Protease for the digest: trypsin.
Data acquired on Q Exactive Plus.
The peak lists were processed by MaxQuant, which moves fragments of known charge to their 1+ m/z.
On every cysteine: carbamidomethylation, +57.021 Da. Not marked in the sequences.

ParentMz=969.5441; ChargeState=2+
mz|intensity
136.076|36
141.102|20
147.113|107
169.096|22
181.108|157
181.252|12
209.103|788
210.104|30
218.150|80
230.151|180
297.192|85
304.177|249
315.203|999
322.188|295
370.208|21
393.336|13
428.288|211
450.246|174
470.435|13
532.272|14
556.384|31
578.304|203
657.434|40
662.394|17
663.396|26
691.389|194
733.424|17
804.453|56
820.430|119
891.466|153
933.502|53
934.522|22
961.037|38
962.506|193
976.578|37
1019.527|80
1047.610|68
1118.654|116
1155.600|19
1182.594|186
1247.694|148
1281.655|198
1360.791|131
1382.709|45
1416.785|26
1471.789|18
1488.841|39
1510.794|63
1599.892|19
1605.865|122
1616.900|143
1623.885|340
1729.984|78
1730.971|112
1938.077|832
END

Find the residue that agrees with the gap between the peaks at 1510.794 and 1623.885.
A residue mass of 113.084, that of leucine or isoleucine (L/I), matches the observed gap of 113.091.

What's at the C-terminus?
K (lysine).

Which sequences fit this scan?
HAIQQLEAAGYVTKLPAK
Estimated confidence: 0.99

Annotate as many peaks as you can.
136.076 (immonium Y), 141.102 (internal PA-CO), 147.113 (y(1)), 169.096 (internal PA), 181.108 (a(2)), 209.103 (b(2)), 218.150 (y(2)), 230.151 (internal TK), 297.192 (y(3)-H2O), 304.177 (b(3)-H2O), 315.203 (y(3)), 322.188 (b(3)), 370.208 (internal IQQ), 428.288 (y(4)), 450.246 (b(4)), 556.384 (y(5)), 578.304 (b(5)), 657.434 (y(6)), 663.396 (a(6)), 691.389 (b(6)), 820.430 (b(7)), 891.466 (b(8)), 961.037 (precursor-NH3(2+)), 962.506 (b(9)), 976.578 (y(9)), 1019.527 (b(10)), 1047.610 (y(10)), 1118.654 (y(11)), 1182.594 (b(11)), 1247.694 (y(12)), 1281.655 (b(12)), 1360.791 (y(13)), 1382.709 (b(13)), 1488.841 (y(14)), 1510.794 (b(14)), 1605.865 (b(15)-H2O), 1616.900 (y(15)), 1623.885 (b(15)), 1729.984 (y(16)), 1938.077 (precursor)

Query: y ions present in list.
y1, y2, y3, y4, y5, y6, y9, y10, y11, y12, y13, y14, y15 and y16.